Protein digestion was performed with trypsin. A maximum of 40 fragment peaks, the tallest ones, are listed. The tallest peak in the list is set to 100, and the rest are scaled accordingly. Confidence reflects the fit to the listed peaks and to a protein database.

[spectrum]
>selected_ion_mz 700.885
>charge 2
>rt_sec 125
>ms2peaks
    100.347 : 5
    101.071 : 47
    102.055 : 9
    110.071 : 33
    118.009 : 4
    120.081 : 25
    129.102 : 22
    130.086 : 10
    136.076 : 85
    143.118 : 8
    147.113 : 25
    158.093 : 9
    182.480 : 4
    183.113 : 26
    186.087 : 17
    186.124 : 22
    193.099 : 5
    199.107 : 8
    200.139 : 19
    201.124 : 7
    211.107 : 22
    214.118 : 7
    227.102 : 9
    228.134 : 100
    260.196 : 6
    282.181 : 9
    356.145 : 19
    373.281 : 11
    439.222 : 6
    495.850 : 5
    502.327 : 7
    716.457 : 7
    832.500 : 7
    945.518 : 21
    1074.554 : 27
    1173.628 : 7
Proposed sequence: LNVENDTLELLK (prob. 99%)
Mods: none
Elemental formula: C61H105N15O22
Monoisotopic mass: 1399.7559 Da
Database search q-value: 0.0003
Fragment matches:
* 147.113 = y1
* 260.196 = y2
* 373.281 = y3
* 502.327 = y4
* 716.457 = y6
* 945.518 = y8
* 1074.554 = y9
* 1173.628 = y10
* 228.134 = b2
* 129.102 = y1-18
* 130.086 = y1-17
* 211.107 = b2-17
* 439.222 = b4-17
* 200.139 = a2
* 186.124 = int NV-28
* 214.118 = int NV
* 102.055 = E immonium